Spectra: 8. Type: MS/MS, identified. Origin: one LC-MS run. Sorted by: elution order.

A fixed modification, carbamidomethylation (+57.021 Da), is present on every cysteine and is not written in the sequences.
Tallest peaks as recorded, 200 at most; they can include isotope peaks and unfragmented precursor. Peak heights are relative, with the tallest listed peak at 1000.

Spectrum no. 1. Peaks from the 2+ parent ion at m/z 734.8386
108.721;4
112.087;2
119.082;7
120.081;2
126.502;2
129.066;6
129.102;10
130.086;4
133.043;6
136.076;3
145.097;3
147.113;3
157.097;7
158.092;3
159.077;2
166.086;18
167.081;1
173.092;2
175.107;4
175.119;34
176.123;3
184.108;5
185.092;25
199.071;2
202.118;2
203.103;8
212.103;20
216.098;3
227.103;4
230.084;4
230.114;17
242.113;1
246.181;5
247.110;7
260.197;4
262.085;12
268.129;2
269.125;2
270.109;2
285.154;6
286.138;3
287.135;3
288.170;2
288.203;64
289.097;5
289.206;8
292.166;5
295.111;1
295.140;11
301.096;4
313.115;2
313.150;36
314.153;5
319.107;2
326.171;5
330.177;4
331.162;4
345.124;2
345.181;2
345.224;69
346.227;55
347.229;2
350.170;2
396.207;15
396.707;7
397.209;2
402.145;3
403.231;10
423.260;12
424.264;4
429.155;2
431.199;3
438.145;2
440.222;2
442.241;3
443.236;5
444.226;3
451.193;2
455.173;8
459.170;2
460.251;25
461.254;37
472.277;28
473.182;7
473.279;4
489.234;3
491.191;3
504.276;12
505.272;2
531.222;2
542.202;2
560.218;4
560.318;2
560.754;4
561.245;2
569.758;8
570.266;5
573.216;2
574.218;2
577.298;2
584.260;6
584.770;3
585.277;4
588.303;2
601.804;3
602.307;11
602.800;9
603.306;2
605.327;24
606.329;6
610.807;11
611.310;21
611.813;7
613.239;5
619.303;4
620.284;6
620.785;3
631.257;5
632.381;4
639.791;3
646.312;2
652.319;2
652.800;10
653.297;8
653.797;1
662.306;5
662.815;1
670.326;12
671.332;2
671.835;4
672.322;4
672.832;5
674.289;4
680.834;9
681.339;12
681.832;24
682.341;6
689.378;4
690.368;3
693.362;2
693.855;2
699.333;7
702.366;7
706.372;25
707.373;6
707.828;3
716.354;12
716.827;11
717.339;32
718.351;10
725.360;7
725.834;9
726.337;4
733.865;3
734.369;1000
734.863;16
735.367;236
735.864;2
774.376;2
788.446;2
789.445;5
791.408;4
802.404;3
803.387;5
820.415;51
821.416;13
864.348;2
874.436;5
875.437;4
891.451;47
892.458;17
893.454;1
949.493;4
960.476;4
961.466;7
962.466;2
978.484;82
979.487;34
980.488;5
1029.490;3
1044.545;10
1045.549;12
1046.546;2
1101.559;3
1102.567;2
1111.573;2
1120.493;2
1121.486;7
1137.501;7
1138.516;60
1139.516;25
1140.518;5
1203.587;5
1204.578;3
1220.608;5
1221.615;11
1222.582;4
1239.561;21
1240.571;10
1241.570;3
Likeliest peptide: GATTCSANTTTDIR
How sure: 0.99
Calculated mass: 1467.6624 Da; Matched intensity: 28%; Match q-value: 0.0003; Residues the ladder does not order: G1-A2
Fragment assignments: 112.087: Imm-R-NH3, 129.066: b2, 133.043: Imm-C(cam), 145.097: AT-CO internal, 158.092: y1-NH3, 159.077: SA internal, 173.092: AT internal, 175.107: TT-CO internal, 175.119: y1, 176.123: y1 iso1, 185.092: TT-H2O internal, 202.118: a3, 203.103: TT internal, 212.103: b3-H2O, 216.098: NT internal, 230.114: b3, 262.085: TC internal, 269.125: ANT-H2O internal, 287.135: ANT internal, 288.203: y2, 289.206: y2 iso1, 301.096: CSA-H2O internal, 313.150: b4-H2O, 314.153: b4-H2O iso1, 319.107: CSA internal, 331.162: b4, 403.231: y3, 473.182: b5-H2O, 491.191: b5, 504.276: y4, 560.218: b6-H2O, 560.754: y10-H2O++, 561.245: y10-NH3++, 569.758: y10++, 588.303: y5-NH3, 605.327: y5, 606.329: y5 iso1, 620.284: y11++, 620.785: y11++ iso1, 706.372: y6, 707.373: y6 iso1, 725.834: prec-H2O++, 726.337: prec-H2O++ iso1, 802.404: y7-H2O, 803.387: y7-NH3, 820.415: y7, 821.416: y7 iso1, 864.348: b9, 891.451: y8, 892.458: y8 iso1, 893.454: y8 iso2, 960.476: y9-H2O, 961.466: y9-NH3, 962.466: y9-NH3 iso1, 978.484: y9, 979.487: y9 iso1, 980.488: y9 iso2, 1121.486: y10-NH3, 1138.516: y10, 1139.516: y10 iso1, 1140.518: y10 iso2, 1239.561: y11, 1240.571: y11 iso1, 1241.570: y11 iso2

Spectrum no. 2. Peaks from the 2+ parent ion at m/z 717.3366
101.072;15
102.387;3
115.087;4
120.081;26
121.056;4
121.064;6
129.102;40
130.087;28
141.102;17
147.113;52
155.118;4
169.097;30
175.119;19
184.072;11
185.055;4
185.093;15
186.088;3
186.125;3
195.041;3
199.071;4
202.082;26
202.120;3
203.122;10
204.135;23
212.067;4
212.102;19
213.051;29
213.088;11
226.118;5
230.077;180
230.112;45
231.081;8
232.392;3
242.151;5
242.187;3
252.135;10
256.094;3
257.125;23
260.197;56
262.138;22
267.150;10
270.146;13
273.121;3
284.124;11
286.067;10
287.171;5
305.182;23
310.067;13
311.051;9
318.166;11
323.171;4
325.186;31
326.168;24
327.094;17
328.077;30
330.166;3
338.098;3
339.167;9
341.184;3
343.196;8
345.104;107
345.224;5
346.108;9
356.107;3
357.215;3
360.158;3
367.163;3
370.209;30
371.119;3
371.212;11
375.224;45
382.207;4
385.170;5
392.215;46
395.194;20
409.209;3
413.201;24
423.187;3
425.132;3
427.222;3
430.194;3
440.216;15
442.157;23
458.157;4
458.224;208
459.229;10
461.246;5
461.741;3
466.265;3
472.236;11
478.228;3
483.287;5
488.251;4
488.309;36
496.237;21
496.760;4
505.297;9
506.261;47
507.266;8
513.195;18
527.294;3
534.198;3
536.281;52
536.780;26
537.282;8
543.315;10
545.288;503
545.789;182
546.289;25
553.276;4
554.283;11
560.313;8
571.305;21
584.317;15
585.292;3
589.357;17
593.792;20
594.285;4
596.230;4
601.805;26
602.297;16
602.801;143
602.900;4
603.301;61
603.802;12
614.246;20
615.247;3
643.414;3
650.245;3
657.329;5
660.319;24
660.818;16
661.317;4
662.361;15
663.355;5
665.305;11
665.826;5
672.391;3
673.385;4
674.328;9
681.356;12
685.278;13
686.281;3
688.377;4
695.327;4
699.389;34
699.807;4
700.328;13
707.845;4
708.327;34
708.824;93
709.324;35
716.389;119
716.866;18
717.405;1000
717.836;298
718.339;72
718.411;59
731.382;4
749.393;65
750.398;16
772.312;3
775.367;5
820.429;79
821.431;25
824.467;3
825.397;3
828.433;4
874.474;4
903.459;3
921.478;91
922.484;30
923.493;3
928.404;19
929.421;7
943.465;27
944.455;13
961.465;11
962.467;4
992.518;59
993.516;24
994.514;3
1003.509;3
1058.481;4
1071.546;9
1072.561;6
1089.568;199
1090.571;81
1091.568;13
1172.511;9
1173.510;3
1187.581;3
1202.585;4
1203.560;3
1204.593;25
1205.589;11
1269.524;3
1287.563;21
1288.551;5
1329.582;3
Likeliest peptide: NDDPATASRPFDK
How sure: 0.99
Calculated mass: 1432.6583 Da; Matched intensity: 50%; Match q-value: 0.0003; Residues the ladder does not order: none
Fragment assignments: 120.081: Imm-F, 129.102: y1-H2O, 130.087: y1-NH3, 141.102: PA-CO internal, 147.113: y1, 169.097: PA internal, 185.093: DP-CO internal, 202.082: a2, 212.067: b2-H2O, 213.051: b2-NH3, 213.088: DP internal, 230.077: b2, 231.081: b2 iso1, 252.135: PAT-H2O internal, 262.138: y2, 270.146: PAT internal, 284.124: DPA internal, 327.094: b3-H2O, 328.077: b3-NH3, 341.184: PATA internal, 345.104: b3, 346.108: b3 iso1, 360.158: PFD internal, 385.170: DPAT internal, 409.209: y3, 425.132: b4-NH3, 442.157: b4, 461.246: y8++, 488.251: y4-H2O, 496.760: y9++, 506.261: y4, 507.266: y4 iso1, 513.195: b5, 536.281: y10-H2O++, 536.780: y10-H2O++ iso1, 537.282: y10-H2O++ iso2, 545.288: y10++, 545.789: y10++ iso1, 546.289: y10++ iso2, 584.317: PATASR internal, 593.792: y11-H2O++, 594.285: y11-NH3++, 596.230: b6-H2O, 602.801: y11++, 603.301: y11++ iso1, 603.802: y11++ iso2, 614.246: b6, 615.247: b6 iso1, 660.319: y12++, 660.818: y12++ iso1, 661.317: y12++ iso2, 662.361: y5, 685.278: b7, 686.281: b7 iso1, 708.327: prec-H2O++, 708.824: prec-NH3++, 709.324: prec-NH3++ iso1, 731.382: y6-H2O, 749.393: y6, 750.398: y6 iso1, 772.312: b8, 820.429: y7, 821.431: y7 iso1, 903.459: y8-H2O, 921.478: y8, 922.484: y8 iso1, 923.493: y8 iso2, 928.404: b9, 992.518: y9, 993.516: y9 iso1, 994.514: y9 iso2, 1089.568: y10, 1090.571: y10 iso1, 1091.568: y10 iso2, 1204.593: y11, 1205.589: y11 iso1, 1287.563: b12

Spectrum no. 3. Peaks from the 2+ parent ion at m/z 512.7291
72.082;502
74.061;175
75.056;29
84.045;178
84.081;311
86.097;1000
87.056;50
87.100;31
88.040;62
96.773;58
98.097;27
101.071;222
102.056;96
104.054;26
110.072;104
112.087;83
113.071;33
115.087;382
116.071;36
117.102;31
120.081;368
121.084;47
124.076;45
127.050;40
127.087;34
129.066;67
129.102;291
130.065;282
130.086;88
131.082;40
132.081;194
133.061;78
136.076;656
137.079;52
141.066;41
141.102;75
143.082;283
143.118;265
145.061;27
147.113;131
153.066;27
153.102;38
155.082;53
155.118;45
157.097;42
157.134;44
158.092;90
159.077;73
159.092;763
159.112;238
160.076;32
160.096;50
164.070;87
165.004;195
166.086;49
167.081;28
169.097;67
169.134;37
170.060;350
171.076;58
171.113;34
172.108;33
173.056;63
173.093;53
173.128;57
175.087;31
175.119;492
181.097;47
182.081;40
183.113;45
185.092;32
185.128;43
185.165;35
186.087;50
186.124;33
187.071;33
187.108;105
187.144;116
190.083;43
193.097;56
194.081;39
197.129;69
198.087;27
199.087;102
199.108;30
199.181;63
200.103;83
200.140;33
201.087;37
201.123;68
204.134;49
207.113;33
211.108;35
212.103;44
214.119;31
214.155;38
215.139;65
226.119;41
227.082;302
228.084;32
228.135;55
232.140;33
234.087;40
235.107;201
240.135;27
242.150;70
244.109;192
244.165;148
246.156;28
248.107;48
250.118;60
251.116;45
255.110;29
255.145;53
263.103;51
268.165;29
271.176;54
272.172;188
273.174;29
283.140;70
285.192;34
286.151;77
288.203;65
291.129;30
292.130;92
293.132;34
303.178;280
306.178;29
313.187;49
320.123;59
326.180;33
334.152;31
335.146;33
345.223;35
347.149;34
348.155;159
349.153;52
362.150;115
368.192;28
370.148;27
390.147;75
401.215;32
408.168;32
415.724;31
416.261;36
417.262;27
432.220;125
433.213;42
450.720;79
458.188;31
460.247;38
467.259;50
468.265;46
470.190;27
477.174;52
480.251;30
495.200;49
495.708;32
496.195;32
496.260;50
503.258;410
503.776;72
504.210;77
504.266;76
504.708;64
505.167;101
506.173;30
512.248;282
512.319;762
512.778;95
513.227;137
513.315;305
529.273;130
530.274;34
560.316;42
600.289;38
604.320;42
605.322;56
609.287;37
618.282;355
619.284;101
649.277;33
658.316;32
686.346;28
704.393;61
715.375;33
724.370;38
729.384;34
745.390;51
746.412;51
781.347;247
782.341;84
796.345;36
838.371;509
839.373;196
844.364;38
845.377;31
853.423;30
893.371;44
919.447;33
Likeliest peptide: WGYDAEQR
How sure: 0.99
Calculated mass: 1023.4410 Da; Matched intensity: 27%; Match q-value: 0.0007; Residues the ladder does not order: none
Fragment assignments: 84.045: Imm-E-H2O, 88.040: Imm-D, 101.071: Imm-Q, 102.056: Imm-E, 112.087: Imm-R-NH3, 136.076: Imm-Y, 137.079: Imm-Y iso1, 158.092: y1-NH3, 159.092: Imm-W, 160.096: Imm-W iso1, 175.119: y1, 244.109: b2, 286.151: y2-NH3, 303.178: y2, 432.220: y3, 503.258: y4, 504.210: prec-NH3++, 504.266: y4 iso1, 504.708: prec-NH3++ iso1, 618.282: y5, 619.284: y5 iso1, 781.347: y6, 838.371: y7, 839.373: y7 iso1

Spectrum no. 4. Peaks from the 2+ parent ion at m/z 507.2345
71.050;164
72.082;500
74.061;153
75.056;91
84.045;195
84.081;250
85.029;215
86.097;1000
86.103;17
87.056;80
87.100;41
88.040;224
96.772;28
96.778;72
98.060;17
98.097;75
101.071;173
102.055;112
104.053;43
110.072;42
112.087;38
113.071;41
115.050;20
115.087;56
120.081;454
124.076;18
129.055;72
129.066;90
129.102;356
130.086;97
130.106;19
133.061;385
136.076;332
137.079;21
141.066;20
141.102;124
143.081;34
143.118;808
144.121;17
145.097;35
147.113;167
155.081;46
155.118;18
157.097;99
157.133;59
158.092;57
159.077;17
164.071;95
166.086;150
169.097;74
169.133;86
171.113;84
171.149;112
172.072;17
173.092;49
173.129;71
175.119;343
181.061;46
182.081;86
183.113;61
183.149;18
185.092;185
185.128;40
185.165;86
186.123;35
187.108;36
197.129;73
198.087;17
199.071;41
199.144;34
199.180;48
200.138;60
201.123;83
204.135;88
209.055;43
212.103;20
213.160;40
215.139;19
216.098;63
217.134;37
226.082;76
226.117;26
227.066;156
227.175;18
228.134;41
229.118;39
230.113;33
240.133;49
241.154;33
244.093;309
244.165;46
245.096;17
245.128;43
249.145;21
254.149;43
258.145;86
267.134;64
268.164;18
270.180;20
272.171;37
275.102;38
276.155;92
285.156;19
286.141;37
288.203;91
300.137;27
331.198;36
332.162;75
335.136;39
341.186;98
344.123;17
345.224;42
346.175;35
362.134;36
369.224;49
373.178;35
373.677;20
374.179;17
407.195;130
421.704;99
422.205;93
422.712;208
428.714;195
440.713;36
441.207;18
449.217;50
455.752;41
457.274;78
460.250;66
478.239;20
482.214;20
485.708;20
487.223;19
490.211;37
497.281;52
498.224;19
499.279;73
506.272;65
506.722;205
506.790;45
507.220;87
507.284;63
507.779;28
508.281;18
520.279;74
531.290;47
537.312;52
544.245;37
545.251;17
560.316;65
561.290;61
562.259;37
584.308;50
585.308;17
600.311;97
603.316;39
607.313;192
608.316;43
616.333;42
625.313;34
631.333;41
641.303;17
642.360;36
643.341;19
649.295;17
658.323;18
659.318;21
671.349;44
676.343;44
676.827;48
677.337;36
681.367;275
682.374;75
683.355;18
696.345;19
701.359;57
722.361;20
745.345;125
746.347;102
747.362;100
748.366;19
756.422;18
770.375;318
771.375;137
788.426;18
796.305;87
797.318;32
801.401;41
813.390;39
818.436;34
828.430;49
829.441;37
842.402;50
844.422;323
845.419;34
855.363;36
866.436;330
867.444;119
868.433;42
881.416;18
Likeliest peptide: DQYSLMEK
How sure: 0.99
Calculated mass: 1012.4535 Da; Matched intensity: 29%; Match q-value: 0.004; Residues the ladder does not order: D1-Q2
Fragment assignments: 84.045: Imm-E-H2O, 84.081: Imm-K-NH3, 86.097: Imm-L/I, 87.100: Imm-L/I iso1, 88.040: a1, 101.071: Imm-Q, 102.055: Imm-E, 104.053: Imm-M, 129.102: y1-H2O, 130.086: y1-NH3, 130.106: y1-H2O iso1, 136.076: Imm-Y, 137.079: Imm-Y iso1, 147.113: y1, 216.098: a2, 226.082: b2-H2O, 227.066: b2-NH3, 244.093: b2, 245.096: b2 iso1, 258.145: y2-H2O, 276.155: y2, 332.162: SLM internal, 407.195: y3, 440.713: y7-H2O++, 441.207: y7-NH3++, 498.224: prec-H2O++, 520.279: y4, 607.313: y5, 608.316: y5 iso1, 770.375: y6, 771.375: y6 iso1

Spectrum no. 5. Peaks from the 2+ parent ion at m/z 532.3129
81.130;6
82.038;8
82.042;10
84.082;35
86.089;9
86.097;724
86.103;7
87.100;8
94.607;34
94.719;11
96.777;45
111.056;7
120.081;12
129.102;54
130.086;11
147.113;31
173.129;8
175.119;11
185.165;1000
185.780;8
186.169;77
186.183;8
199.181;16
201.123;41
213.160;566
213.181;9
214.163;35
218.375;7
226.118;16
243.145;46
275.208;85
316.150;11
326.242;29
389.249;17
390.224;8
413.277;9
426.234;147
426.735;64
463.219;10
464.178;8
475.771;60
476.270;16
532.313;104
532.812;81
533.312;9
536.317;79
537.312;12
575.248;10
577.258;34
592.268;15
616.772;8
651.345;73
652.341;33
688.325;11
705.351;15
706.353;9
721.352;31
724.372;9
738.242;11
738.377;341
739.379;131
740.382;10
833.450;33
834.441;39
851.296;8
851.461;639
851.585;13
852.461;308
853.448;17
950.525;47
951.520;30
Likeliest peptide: LVLSDFNKK
How sure: 0.99
Calculated mass: 1062.6073 Da; Matched intensity: 92%; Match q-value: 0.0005; Residues the ladder does not order: none
Fragment assignments: 84.082: Imm-K-NH3, 86.097: Imm-L/I, 87.100: Imm-L/I iso1, 120.081: Imm-F, 129.102: y1-H2O, 130.086: y1-NH3, 147.113: y1, 173.129: LS-CO internal, 185.165: a2, 186.169: a2 iso1, 201.123: LS internal, 213.160: b2, 214.163: b2 iso1, 243.145: NK internal, 275.208: y2, 316.150: LSD internal, 326.242: b3, 389.249: y3, 413.277: b4, 426.234: y7++, 426.735: y7++ iso1, 463.219: LSDF internal, 464.178: SDFN internal, 475.771: y8++, 476.270: y8++ iso1, 532.313: prec++, 532.812: prec++ iso1, 533.312: prec++ iso2, 536.317: y4, 651.345: y5, 721.352: y6-NH3, 738.377: y6, 739.379: y6 iso1, 740.382: y6 iso2, 833.450: y7-H2O, 834.441: y7-NH3, 851.461: y7, 852.461: y7 iso1, 950.525: y8, 951.520: y8 iso1

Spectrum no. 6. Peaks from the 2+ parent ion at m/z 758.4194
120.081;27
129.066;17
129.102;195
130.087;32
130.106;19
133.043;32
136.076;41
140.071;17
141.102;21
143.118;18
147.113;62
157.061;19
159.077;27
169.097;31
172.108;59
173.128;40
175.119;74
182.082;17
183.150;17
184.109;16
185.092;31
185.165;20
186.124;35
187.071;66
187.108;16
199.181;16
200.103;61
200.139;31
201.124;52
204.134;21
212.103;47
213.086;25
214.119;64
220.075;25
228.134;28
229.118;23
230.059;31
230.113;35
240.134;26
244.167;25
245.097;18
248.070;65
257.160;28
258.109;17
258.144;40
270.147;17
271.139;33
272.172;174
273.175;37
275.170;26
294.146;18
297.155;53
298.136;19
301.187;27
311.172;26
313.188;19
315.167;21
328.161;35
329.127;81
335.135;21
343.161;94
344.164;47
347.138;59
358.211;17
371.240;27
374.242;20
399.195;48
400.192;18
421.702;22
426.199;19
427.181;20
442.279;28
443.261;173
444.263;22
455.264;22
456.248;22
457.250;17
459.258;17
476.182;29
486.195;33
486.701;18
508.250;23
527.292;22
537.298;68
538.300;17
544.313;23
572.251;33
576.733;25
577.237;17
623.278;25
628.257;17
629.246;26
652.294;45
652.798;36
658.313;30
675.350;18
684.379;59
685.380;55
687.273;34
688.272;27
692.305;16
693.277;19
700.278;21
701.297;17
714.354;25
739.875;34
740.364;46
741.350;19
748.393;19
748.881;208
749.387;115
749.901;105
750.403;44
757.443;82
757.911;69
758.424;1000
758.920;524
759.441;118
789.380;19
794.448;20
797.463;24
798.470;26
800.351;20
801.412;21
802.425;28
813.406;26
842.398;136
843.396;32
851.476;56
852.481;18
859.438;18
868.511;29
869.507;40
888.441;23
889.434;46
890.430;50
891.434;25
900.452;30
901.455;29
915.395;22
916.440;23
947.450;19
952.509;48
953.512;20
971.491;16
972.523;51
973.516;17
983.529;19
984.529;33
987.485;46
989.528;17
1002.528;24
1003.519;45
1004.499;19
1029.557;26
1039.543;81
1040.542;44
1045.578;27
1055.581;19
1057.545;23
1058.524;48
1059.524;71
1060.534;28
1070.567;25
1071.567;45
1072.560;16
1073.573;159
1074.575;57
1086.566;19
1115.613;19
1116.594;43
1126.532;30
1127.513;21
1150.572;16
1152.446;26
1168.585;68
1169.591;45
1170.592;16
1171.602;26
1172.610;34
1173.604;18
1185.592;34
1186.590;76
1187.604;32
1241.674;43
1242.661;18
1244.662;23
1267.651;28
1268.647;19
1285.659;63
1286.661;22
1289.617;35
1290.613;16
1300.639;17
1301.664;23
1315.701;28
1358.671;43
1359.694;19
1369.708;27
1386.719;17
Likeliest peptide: RQEIFQGLTPAQK
How sure: 0.90
Calculated mass: 1514.8205 Da; Matched intensity: 17%; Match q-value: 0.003; Residues the ladder does not order: R1-I4, F5-Q6, P10-A11
Fragment assignments: 120.081: Imm-F, 129.102: y1-H2O, 130.087: y1-NH3, 130.106: y1-H2O iso1, 147.113: y1, 257.160: y2-H2O, 258.144: y2-NH3, 275.170: y2, 443.261: y4, 444.263: y4 iso1, 527.292: b4, 537.298: b9++, 544.313: y5, 749.901: prec-NH3++, 750.403: prec-NH3++ iso1, 802.425: b6, 842.398: b7-NH3, 843.396: b7-NH3 iso1, 859.438: b7, 972.523: b8, 989.528: y9, 1045.578: a9, 1055.581: b9-H2O, 1073.573: b9, 1074.575: b9 iso1, 1241.674: b11, 1369.708: b12

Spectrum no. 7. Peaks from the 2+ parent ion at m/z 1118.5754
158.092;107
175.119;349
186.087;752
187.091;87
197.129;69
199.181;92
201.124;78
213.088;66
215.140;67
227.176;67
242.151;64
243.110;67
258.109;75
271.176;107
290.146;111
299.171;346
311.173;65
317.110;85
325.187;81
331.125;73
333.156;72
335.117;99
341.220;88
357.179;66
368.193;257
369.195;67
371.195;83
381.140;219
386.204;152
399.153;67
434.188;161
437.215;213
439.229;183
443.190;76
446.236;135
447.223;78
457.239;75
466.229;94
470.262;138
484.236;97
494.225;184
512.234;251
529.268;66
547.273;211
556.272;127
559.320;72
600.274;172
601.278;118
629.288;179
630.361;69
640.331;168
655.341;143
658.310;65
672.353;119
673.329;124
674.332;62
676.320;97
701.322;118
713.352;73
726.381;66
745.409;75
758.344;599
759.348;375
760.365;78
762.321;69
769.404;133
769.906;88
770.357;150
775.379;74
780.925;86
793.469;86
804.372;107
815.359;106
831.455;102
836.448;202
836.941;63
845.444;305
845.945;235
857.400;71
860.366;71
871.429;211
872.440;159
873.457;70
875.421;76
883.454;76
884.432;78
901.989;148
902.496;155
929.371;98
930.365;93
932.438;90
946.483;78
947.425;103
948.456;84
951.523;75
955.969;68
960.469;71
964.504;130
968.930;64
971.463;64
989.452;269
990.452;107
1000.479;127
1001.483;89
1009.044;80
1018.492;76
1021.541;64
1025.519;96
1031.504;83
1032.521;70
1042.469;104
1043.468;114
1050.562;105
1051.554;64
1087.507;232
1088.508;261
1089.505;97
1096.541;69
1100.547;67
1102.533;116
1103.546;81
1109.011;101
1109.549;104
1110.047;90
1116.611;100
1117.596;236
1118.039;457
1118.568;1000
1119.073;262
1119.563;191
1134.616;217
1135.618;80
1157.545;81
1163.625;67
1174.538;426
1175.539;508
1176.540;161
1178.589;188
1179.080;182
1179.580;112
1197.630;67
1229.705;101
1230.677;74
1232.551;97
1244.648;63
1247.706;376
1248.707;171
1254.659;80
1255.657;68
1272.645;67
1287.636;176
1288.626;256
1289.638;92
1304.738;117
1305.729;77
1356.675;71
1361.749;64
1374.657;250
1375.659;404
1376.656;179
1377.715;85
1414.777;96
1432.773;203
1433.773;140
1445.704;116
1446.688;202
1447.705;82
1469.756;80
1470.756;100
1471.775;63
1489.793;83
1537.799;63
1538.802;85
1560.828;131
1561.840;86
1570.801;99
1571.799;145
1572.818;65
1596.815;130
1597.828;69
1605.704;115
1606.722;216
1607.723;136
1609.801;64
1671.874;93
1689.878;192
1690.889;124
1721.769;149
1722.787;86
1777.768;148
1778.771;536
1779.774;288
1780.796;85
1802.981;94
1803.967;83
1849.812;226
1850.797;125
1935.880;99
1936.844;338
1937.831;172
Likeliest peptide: EGPDLKPVQGLLGGAGAELVDGGS
How sure: 0.99
Calculated mass: 2235.1383 Da; Matched intensity: 36%; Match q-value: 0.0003; Residues the ladder does not order: E1-D4, P7-V8, G22-S24
Fragment assignments: 186.087: GGA internal, 187.091: GGA internal iso1, 243.110: GGAG internal, 258.109: GAE internal, 299.171: QGL internal, 317.110: y4-H2O, 325.187: PVQ internal, 335.117: y4, 341.220: GLLG internal, 371.195: GAEL internal, 381.140: b4-H2O, 399.153: b4, 434.188: y5, 484.236: a5, 494.225: b5-H2O, 512.234: b5, 529.268: y6-H2O, 547.273: y6, 640.331: b6, 658.310: y7-H2O, 676.320: y7, 745.409: b16++, 780.925: b17++, 804.372: y9, 836.448: b8, 845.444: b18++, 845.945: b18++ iso1, 857.400: y10-H2O, 875.421: y10, 901.989: b19++, 902.496: b19++ iso1, 932.438: y11, 946.483: b9-H2O, 951.523: b20++, 964.504: b9, 989.452: y12, 990.452: y12 iso1, 1009.044: b21++, 1021.541: b10, 1102.533: y13, 1109.549: prec-H2O++, 1110.047: prec-H2O++ iso1, 1116.611: b11-H2O, 1118.568: prec++, 1119.073: prec++ iso1, 1134.616: b11, 1135.618: b11 iso1, 1197.630: y14-H2O, 1229.705: b12-H2O, 1230.677: b12-NH3, 1247.706: b12, 1248.707: b12 iso1, 1272.645: y15, 1304.738: b13, 1361.749: b14, 1414.777: b15-H2O, 1432.773: b15, 1433.773: b15 iso1, 1489.793: b16, 1560.828: b17, 1561.840: b17 iso1, 1596.815: y18, 1597.828: y18 iso1, 1671.874: b18-H2O, 1689.878: b18, 1690.889: b18 iso1, 1802.981: b19

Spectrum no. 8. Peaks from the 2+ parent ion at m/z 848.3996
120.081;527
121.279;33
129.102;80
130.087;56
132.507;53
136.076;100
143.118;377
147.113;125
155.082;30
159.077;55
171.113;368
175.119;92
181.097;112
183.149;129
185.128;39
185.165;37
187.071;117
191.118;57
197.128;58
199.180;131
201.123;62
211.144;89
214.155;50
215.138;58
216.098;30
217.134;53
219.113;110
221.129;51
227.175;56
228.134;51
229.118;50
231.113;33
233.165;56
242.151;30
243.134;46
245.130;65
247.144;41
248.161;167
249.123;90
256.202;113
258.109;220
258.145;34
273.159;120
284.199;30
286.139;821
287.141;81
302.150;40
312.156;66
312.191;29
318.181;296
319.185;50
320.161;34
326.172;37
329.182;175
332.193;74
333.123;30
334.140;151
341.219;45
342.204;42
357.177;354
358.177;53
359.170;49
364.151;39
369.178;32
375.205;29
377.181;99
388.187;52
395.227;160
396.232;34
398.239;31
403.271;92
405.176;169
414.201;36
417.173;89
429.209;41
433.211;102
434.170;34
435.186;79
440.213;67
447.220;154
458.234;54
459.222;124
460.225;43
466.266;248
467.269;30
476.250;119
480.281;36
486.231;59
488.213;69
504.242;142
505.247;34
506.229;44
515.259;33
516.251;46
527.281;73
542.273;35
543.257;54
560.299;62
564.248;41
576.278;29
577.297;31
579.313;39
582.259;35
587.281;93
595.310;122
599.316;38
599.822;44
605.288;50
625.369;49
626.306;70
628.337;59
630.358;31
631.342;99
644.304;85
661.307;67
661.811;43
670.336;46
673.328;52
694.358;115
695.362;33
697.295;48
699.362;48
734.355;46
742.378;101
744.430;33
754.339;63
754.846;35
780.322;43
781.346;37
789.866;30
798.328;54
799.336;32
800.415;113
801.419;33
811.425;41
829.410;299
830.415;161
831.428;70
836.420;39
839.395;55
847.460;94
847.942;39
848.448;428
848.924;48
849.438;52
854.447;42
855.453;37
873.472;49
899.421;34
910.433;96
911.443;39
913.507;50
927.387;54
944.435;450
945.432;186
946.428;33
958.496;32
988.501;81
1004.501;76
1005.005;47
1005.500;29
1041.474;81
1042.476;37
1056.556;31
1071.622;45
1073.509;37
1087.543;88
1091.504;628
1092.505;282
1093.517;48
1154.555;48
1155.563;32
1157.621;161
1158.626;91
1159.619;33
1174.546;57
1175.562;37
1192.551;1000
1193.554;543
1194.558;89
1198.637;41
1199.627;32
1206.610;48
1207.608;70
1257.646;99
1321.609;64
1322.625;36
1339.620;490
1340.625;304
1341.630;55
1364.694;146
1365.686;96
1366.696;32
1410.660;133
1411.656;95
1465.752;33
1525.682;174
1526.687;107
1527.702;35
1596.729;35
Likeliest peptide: VADAFTFDSFEAFTK
How sure: 0.99
Calculated mass: 1694.7828 Da; Matched intensity: 58%; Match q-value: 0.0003; Residues the ladder does not order: none
Fragment assignments: 120.081: Imm-F, 129.102: y1-H2O, 130.087: y1-NH3, 143.118: a2, 147.113: y1, 159.077: AD-CO internal, 171.113: b2, 187.071: AD internal, 191.118: AF-CO internal, 219.113: AF internal, 221.129: FT-CO internal, 231.113: FT-H2O internal, 248.161: y2, 249.123: FT internal, 258.109: ADA internal, 258.145: a3, 286.139: b3, 287.141: b3 iso1, 302.150: AFT-H2O internal, 320.161: AFT internal, 329.182: a4, 334.140: DAF internal, 357.177: b4, 358.177: b4 iso1, 364.151: TFD internal, 395.227: y3, 396.232: y3 iso1, 405.176: ADAF internal, 435.186: DAFT internal, 466.266: y4, 467.269: y4 iso1, 476.250: a5, 486.231: b5-H2O, 504.242: b5, 505.247: b5 iso1, 577.297: y5-H2O, 587.281: b6-H2O, 595.310: y5, 605.288: b6, 661.307: y11-H2O++, 661.811: y11-H2O++ iso1, 734.355: b7-H2O, 742.378: y6, 754.339: y13-H2O++, 754.846: y13-H2O++ iso1, 789.866: y14-H2O++, 829.410: y7, 830.415: y7 iso1, 839.395: prec-H2O++, 944.435: y8, 945.432: y8 iso1, 946.428: y8 iso2, 1091.504: y9, 1092.505: y9 iso1, 1093.517: y9 iso2, 1174.546: y10-H2O, 1192.551: y10, 1193.554: y10 iso1, 1194.558: y10 iso2, 1321.609: y11-H2O, 1339.620: y11, 1340.625: y11 iso1, 1341.630: y11 iso2, 1410.660: y12, 1411.656: y12 iso1, 1525.682: y13, 1526.687: y13 iso1, 1527.702: y13 iso2, 1596.729: y14

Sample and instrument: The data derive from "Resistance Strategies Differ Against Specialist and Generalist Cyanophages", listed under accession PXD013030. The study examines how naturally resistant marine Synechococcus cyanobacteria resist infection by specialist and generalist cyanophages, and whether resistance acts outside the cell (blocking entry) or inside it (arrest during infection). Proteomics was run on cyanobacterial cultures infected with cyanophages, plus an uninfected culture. Recorded for this sample: organism: Synechococcus; treatment: cyanophage infection. Peptides were produced with trypsin as the protease. Spectra were acquired by HCD fragmentation; the instrument was Q Exactive.